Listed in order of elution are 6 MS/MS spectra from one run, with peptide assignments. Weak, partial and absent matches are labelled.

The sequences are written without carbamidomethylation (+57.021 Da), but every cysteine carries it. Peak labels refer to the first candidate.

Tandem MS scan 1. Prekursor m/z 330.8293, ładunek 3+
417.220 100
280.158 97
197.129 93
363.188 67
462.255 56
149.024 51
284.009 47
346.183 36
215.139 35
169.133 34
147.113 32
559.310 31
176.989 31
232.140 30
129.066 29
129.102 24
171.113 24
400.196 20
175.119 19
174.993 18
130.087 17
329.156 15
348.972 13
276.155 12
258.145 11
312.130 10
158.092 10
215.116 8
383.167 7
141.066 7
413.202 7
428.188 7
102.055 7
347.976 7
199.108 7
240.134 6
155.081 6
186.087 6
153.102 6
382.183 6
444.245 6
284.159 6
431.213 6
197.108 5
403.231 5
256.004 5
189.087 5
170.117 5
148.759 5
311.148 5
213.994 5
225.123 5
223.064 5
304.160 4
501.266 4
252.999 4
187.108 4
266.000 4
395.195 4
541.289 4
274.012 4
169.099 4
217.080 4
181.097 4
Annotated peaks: -
Sequence: none found

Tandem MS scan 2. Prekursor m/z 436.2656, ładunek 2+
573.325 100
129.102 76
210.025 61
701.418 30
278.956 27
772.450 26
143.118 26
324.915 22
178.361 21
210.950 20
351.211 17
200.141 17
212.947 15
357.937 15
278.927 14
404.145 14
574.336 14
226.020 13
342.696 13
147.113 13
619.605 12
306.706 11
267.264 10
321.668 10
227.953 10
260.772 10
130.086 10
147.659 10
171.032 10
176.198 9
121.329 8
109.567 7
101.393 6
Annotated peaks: -
Sequence: unassigned

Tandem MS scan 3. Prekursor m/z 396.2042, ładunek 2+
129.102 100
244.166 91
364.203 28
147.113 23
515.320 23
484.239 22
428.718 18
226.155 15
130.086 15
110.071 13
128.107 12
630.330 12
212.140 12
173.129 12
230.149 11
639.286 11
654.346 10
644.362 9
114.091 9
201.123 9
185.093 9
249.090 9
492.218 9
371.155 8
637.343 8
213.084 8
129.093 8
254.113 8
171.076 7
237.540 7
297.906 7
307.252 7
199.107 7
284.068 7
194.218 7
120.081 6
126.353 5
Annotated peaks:
- y1-H2O, 129.102
- y1-NH3, 130.086
- y1, 147.113
- y2-H2O, 226.155
- y2, 244.166
- a2, 249.090
- prec-CH4SO 2+, 364.203
- b4-CH4SO, 371.155
- b5-CH4SO, 484.239
- y5, 515.320
- y6, 644.362
Sequence: M(ox)ESALPK
Posterior probability: 75%
Runners-up: something unlisted [25%]

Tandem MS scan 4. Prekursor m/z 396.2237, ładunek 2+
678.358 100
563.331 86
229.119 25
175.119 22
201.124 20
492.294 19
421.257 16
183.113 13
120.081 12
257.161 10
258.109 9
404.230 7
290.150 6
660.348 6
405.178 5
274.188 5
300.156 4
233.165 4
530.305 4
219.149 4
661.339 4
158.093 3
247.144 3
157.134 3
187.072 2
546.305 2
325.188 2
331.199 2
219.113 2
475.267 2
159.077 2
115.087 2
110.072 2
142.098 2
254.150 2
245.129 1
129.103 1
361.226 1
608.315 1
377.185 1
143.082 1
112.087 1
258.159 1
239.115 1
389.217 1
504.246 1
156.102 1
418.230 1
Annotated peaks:
- immonium R-NH3, 112.087
- int(AA-CO), 115.087
- immonium F, 120.081
- int(AA), 143.082
- y1-NH3, 158.093
- int(DA-CO), 159.077
- y1, 175.119
- int(DA), 187.072
- a2, 201.124
- int(AF), 219.113
- int(FV-CO), 219.149
- b2, 229.119
- int(FV), 247.144
- y2-NH3, 257.161
- int(DAA), 258.109
- y2, 274.188
- int(AAF), 290.150
- b3, 300.156
- int(AAFV), 389.217
- y3-NH3, 404.230
- int(DAAF), 405.178
- y3, 421.257
- y4-NH3, 475.267
- y4, 492.294
- y5-NH3, 546.305
- y5, 563.331
- y6-H2O, 660.348
- y6, 678.358
Sequence: IDAAFVR
Posterior probability: 98%
Runners-up: nothing close
Calculated mass: 790.4337 Da
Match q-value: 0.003
Stretches of unproven order: none

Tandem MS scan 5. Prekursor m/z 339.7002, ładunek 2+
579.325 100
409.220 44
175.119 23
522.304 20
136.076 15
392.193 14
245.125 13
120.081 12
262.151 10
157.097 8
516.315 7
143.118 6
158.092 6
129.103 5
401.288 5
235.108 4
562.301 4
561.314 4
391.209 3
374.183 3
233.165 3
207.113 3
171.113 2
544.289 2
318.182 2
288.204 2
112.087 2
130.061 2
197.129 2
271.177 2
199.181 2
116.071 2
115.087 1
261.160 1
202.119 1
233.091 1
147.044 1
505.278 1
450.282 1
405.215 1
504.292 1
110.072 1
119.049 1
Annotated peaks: -
Sequence: no confident match

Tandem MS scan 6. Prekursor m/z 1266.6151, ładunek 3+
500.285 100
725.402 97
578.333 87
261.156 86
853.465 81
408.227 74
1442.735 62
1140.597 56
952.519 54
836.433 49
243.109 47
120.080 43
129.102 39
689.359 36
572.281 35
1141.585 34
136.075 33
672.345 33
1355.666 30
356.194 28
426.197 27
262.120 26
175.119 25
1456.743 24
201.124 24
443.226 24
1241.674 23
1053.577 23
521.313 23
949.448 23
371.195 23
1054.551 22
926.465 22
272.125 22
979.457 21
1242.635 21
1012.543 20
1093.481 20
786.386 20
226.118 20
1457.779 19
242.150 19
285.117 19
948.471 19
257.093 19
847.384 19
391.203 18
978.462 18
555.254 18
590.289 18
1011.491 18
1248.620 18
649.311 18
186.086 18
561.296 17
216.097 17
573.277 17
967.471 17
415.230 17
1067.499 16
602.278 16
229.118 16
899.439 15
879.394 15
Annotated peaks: -
Sequence: no confident match

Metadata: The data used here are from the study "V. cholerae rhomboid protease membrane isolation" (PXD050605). The sample was taken from Vibrio cholerae O1 biovar El Tor str. N16961. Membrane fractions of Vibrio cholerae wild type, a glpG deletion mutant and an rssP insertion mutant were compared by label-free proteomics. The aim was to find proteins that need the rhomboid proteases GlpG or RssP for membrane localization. Sample conditions: strain: N16961; material: membrane fraction; fraction: gel band 10. Digested with trypsin. Spectrometer: Orbitrap Fusion Lumos.